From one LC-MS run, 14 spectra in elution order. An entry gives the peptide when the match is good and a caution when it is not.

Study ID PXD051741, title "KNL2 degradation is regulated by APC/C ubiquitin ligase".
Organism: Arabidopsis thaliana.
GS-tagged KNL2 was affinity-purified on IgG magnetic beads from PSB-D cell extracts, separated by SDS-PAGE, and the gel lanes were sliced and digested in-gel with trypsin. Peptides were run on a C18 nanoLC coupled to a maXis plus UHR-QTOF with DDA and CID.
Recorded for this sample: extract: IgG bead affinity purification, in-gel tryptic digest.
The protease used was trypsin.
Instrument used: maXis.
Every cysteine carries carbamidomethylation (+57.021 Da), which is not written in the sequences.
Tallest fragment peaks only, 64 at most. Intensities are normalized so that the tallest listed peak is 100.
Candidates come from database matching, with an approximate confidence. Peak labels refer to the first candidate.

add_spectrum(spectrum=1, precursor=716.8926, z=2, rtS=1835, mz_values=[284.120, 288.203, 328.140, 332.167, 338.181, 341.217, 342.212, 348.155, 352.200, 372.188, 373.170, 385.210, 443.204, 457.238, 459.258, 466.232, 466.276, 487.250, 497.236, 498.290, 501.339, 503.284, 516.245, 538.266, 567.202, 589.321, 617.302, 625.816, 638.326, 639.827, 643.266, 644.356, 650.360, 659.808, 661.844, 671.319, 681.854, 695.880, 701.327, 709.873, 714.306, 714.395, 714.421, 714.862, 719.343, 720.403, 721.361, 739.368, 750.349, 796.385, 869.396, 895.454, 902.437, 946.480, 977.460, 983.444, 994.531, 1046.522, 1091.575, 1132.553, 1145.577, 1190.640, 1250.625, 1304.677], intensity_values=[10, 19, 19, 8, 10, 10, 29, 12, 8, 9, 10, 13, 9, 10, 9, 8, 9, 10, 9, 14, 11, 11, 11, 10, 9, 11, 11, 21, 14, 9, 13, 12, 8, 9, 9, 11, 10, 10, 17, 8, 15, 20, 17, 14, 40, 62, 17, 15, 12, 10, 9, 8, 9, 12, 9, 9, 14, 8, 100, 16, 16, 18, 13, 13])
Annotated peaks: y2 +IR (288.203), y6 (796.385), y7 +V (895.454), y8 +V (994.531), y9 +P (1091.575), y10 +V (1190.640), y11 +N (1304.677), b3 +KNV (342.212), b10 (1145.577)
Best match: KNVPVVTYEDIR [very high]

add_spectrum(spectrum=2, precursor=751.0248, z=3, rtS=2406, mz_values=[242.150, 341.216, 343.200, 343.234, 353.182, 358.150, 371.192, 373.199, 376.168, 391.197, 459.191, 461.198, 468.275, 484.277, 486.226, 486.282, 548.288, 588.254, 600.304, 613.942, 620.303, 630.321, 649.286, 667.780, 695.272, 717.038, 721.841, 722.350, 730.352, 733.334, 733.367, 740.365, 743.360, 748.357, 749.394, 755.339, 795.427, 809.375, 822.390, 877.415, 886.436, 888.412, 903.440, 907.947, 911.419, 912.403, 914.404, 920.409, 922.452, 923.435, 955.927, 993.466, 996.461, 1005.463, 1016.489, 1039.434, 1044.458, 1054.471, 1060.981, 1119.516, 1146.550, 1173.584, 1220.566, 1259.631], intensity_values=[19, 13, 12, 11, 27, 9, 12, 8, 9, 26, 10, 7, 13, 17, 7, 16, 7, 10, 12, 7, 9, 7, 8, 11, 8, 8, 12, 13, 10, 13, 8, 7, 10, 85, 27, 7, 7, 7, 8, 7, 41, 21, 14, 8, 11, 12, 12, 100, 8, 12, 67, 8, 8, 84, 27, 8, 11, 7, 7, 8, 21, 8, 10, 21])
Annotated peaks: y4 (588.254), y8 (1054.471), y11^2 +TFY (733.334), y14^2 +PYN (920.409), y15^2 +A (955.927), y16^2 +V (1005.463), b2 +LQ (242.150), b3 +V (341.216), y7-CH4SO (903.440), y16-H2O^2 (996.461), y17-NH3^2 (1060.981), b15-NH3^2 (888.412)
Best match: LQVAPYNTFYSHLEEHM(ox)R [high]

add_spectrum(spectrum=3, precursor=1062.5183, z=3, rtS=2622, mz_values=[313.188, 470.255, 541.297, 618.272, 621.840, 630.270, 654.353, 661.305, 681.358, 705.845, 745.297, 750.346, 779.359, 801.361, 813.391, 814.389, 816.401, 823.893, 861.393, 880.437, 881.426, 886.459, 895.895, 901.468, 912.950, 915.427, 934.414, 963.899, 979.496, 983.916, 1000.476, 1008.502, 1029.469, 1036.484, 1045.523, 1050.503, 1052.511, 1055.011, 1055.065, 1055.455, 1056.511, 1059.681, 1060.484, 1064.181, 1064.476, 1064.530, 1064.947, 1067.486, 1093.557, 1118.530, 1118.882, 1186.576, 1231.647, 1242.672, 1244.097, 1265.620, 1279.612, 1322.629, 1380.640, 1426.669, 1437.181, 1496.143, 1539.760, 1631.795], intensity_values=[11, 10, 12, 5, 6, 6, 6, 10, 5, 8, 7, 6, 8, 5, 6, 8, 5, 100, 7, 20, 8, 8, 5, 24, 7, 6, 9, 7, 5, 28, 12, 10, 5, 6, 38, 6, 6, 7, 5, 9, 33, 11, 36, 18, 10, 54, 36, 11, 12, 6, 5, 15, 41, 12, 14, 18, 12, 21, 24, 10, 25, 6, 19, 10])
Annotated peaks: y11^2 (661.305), y14^2 +PEV (823.893), y15^2 +I (880.437), y17^2 +VV (979.496), y21^2 (1186.576), y22^2 +D (1244.097), y23^2 +A (1279.612), y25^2 +DS (1380.640), y26^2 +L (1437.181), b3 +ALQ (313.188), b5 +LD (541.297), b8 +SAD (814.389), b14 (1426.669), b15 +I (1539.760), y9-H2O (1052.511), b7-H2O (681.358), prec-H2O^3 (1056.511)
Best match: ALQLDSADENNGVVIPEVHNSHEVENLDK [high]

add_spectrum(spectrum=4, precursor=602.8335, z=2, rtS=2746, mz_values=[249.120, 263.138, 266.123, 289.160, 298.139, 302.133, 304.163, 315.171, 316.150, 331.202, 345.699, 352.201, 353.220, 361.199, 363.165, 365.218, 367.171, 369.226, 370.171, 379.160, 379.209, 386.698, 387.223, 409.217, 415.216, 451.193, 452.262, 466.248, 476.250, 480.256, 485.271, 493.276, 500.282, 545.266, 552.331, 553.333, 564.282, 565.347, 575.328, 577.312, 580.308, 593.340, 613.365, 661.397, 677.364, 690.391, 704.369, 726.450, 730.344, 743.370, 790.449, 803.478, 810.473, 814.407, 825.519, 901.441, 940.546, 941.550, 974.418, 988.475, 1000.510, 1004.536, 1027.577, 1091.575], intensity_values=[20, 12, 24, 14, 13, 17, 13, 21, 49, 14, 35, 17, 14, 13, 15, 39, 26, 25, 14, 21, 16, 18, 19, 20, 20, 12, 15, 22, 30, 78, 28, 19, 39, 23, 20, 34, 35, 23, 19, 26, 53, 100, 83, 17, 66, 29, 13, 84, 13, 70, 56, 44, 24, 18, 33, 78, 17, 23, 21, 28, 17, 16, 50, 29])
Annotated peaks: y2 +ER (304.163), y3 +M(ox) (451.193), y4 +L (564.282), y5 +L (677.364), y6 +L (790.449), y8 +DV (1004.536), y9 +S (1091.575), b3 +ISD (316.150), b4 +V (415.216), y4-CH4SO (500.282), y5-CH4SO (613.365), y6-CH4SO (726.450), y7-CH4SO (825.519), y8-CH4SO (940.546), y9-CH4SO (1027.577), b3-H2O (298.139), a4 (387.223)
Best match: ISDVLLLM(ox)ER [very high]
Probable co-eluting peptide: LTHQLPLVSAYSQFAK (3+, m/z 601.66): y3 (365.218), b4 (480.256), y4 (493.276), y5 (580.308), b5 (593.340), b6 (690.391), y6 (743.370), b7 (803.478), y7 (814.407), y8 (901.441), y9 (1000.510)

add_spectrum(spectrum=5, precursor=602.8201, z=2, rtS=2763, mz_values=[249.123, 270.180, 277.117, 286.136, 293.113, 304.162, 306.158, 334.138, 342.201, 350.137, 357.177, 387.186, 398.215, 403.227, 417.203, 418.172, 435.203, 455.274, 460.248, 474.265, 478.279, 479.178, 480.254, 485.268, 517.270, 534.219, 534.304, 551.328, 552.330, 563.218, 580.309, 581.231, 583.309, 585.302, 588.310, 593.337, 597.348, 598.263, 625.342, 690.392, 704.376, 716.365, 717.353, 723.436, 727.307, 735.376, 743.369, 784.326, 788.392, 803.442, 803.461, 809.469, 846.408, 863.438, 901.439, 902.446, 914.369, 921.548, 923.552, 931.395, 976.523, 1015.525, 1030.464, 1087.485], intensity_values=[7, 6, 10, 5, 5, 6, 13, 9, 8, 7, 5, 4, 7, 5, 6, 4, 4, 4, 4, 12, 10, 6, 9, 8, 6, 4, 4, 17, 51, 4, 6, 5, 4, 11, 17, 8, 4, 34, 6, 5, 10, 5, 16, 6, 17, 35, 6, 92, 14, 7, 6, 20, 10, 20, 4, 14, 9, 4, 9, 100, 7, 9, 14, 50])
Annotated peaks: y2 +ER (304.162), y4 +VN (517.270), y5 +A (588.310), y6 +F (735.376), y7 +Q (863.438), y8 +I (976.523), b3 +LDI (342.201), y7-NH3 (846.408), y8-NH3^2 (480.254)
Best match: LDIQFAVNER [high]
Probable co-eluting peptide: LTHQLPLVSAYSQFAK (3+, m/z 601.66): y5 (580.309), b5 (593.337), b6 (690.392), y6 (743.369), y8 (901.439)

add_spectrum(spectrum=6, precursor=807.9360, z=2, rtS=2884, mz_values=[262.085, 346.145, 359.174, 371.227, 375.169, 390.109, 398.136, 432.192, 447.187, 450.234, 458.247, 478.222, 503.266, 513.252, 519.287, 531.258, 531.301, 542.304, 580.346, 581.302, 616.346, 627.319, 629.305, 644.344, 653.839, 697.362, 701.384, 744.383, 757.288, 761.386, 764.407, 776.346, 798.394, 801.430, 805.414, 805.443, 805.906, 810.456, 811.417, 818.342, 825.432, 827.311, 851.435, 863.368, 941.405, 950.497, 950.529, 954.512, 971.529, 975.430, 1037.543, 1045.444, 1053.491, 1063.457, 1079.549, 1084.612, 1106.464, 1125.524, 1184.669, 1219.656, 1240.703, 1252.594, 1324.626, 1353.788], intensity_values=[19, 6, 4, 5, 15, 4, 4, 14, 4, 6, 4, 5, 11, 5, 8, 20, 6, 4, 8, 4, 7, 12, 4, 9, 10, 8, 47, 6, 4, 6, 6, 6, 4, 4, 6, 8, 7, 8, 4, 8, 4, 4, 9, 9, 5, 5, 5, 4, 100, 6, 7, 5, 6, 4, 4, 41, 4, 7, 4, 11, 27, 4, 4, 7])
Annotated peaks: y5 (519.287), y9 (971.529), y10 +L (1084.612), y12 +GV (1240.703), y13 +L (1353.788), b2 +NM(ox) (262.085), b3 +L (375.169), b4 +G (432.192), b5 +V (531.258), b6 +L (644.344), b5-H2O (513.252), b6-CH4SO (580.346), b6-NH3 (627.319), b10-NH3 (1079.549), a5 (503.266), a6 (616.346), internal IGSL (371.227)
Best match: NM(ox)LGVLPQNIGSLSR [high]

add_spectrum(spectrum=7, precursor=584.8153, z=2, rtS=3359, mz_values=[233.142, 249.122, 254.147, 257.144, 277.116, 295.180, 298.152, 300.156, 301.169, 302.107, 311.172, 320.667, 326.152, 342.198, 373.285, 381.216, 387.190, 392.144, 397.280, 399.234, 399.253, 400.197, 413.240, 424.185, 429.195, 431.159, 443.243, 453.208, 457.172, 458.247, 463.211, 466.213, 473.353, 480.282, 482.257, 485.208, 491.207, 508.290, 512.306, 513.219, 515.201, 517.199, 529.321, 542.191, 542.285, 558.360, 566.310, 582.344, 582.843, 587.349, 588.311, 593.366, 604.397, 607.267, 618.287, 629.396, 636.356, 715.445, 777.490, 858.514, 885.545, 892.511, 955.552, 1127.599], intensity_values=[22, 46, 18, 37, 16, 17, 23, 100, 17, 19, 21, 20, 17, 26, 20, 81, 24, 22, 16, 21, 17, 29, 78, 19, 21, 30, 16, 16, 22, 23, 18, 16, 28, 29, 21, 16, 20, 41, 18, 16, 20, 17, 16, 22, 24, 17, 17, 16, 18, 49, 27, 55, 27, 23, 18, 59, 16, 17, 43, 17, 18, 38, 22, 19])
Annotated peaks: y3 +FSK (381.216), y4 +V (480.282), y5 +L (593.366), y7 +AL (777.490), y8 +D (892.511), b2 +FE (277.116), b3 +D (392.144), a2 (249.122)
Best match: FEDALLVFSK [very high]

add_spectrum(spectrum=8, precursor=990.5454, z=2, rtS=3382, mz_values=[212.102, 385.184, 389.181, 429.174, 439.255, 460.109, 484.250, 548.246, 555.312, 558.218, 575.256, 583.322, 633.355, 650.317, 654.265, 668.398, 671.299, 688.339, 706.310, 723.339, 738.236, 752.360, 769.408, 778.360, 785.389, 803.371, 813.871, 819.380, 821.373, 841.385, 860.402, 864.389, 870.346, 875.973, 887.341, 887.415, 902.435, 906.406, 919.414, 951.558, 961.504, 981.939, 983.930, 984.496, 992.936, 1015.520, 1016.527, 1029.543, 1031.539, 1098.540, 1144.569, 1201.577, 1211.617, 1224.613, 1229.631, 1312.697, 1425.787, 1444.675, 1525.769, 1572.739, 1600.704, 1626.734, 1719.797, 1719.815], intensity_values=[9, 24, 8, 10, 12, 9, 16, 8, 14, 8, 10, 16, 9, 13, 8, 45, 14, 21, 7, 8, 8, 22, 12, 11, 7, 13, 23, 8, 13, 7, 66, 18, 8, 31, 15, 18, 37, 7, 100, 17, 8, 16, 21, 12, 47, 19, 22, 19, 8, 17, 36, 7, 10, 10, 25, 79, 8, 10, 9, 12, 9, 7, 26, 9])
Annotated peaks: y6 (706.310), y9 +PIL (1029.543), y12 +PSV (1312.697), y13 +I (1425.787), y16^2 +PLD (875.973), b5 (555.312), b6 +I (668.398), b9 +PSV (951.558)
Best match: TKPLDIPSVPILPMDTSR [high]

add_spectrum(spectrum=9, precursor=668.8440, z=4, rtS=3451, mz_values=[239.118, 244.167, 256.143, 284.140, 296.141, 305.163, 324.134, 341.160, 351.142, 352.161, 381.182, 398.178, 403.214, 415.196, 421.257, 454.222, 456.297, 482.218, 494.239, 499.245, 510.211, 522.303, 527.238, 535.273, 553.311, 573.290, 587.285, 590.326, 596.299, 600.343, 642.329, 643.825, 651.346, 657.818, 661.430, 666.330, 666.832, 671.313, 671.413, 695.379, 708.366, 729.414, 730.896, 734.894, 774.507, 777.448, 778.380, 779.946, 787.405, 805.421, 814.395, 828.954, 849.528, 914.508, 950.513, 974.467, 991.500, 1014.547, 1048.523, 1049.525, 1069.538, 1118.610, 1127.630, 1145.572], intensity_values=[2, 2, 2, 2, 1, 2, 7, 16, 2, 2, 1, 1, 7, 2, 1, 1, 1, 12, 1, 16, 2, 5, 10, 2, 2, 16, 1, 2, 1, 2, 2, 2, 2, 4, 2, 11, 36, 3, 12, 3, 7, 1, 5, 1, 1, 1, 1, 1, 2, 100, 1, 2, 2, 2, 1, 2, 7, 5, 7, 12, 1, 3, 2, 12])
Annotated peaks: y2 +PK (244.167), y6 (777.448), y7 +H (914.508), y11^2 (695.379), y12^2 +A (730.896), y14^2 +PV (828.954), y17^2 +DAG (950.513), b3 +LWD (415.196), b5 +IN (642.329)
Best match: LWDINMDAGPVATFQVHEYLKPK [high]

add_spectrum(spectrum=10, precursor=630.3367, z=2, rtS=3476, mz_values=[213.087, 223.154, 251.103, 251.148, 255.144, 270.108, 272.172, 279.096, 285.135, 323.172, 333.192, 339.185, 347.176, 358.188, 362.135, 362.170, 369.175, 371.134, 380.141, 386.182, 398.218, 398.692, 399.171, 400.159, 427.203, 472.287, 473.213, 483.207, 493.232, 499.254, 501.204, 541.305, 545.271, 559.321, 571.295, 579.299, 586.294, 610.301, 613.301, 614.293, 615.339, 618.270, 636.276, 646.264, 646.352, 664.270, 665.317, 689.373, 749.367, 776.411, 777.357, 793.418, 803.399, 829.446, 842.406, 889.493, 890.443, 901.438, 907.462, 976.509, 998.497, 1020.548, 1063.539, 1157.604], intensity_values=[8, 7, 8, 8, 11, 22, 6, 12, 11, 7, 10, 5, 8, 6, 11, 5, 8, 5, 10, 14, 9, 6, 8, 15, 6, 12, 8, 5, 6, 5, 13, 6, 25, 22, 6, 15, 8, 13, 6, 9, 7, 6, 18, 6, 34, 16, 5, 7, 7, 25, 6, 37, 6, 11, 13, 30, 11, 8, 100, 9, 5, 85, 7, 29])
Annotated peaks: y7 (829.446), y8 +F (976.509), y9 +S (1063.539), b6 (665.317)
Best match: VPSFFSTSIFK [high]

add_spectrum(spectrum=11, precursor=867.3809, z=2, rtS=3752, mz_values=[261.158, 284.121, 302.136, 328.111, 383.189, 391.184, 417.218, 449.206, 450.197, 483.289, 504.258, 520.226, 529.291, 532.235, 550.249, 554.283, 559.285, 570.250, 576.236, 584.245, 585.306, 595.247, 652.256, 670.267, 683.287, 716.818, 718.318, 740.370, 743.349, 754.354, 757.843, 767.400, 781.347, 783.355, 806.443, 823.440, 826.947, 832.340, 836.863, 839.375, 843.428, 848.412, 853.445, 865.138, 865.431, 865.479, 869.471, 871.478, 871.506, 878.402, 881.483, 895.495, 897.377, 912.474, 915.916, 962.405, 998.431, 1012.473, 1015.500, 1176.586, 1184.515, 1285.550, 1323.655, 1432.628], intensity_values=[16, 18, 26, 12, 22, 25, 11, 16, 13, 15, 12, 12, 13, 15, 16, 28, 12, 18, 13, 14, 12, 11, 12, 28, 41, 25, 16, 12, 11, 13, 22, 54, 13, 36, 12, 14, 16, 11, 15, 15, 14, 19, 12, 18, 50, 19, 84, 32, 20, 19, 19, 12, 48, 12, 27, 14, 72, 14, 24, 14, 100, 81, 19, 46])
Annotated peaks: y3 +DEK (391.184), y4 +E (520.226), y5 +Y (683.287), y7 +DV (897.377), y8 +T (998.431), y9 +W (1184.515), y10 +T (1285.550), y11 +F (1432.628), y11^2 (716.818), b3 +DSV (302.136), b4 +F (449.206), b5 +T (550.249), y9-NH3^2 (584.245), y12-NH3^2 (757.843), b3-H2O (284.121), b5-H2O (532.235), b6-H2O (718.318)
Best match: DSVFTWTDVYEDEK [very high]

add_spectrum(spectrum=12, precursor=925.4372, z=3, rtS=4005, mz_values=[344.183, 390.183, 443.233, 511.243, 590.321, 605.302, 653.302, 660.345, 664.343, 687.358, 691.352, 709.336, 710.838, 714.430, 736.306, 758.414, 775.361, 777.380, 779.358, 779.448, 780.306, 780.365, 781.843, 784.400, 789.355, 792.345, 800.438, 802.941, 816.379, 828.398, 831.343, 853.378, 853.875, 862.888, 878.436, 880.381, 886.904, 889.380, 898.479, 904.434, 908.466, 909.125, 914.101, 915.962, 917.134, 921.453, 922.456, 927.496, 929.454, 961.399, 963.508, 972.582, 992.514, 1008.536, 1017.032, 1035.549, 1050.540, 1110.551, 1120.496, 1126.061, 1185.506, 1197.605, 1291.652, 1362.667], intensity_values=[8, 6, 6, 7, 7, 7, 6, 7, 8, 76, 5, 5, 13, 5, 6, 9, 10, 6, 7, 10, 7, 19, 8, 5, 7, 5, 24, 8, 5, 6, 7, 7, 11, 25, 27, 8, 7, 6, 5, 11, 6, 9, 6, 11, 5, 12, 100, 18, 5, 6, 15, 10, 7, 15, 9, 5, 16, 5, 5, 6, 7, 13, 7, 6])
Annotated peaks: y5 (443.233), y7 +PF (687.358), y7^2 (344.183), y8 +L (800.438), y9 +Y (963.508), y10 +S (1050.540), y11 +F (1197.605), y14^2 +NQN (777.380), b7 (780.365), b10 +PNE (1120.496)
Best match: WPLDGPNPNETNQNFSYLPFGGGPR [high]

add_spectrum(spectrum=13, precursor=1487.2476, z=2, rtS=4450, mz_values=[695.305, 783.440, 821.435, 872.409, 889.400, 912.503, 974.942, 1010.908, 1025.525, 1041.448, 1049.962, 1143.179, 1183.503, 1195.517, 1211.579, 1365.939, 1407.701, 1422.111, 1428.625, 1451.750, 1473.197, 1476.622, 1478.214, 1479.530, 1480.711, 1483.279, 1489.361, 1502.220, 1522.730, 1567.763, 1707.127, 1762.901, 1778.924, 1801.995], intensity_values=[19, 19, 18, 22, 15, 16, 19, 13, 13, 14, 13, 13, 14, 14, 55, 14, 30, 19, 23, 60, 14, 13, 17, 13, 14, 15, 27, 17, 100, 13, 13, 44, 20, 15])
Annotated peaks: y7 (872.409), y13 (1451.750), y16 +PVD (1762.901), b10 (1025.525), b12 +GE (1211.579), b14 +PV (1407.701), b15 +D (1522.730), prec-H2O^2 (1478.214)
Best match: GNIVGLDLQDGEPVDPQLAGIFDNYSVK [low]

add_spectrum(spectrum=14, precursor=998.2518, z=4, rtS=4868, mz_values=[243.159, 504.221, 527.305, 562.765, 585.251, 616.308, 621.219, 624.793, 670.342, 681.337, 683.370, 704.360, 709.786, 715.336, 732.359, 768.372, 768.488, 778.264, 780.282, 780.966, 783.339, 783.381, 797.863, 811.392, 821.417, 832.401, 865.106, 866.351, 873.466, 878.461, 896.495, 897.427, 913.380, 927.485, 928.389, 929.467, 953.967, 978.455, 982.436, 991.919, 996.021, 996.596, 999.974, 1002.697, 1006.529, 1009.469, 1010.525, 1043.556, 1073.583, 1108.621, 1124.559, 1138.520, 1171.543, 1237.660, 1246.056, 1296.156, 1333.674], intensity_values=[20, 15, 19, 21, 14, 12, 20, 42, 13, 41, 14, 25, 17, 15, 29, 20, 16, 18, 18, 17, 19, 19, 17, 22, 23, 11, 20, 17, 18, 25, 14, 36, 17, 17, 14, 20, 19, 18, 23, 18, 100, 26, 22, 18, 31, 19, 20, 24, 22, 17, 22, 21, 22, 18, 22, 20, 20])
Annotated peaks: y8 (897.427), y9 +L (1010.525), y10 +N (1124.559), y11 +L (1237.660), y16^2 (929.467), b11^2 (624.793), b12^2 +L (681.337), b17^2 (953.967), b21^3 (783.381)
Best match: HLDAHFNELNGLPDSFVLLTNLEYLNLSSNFSDLK [high]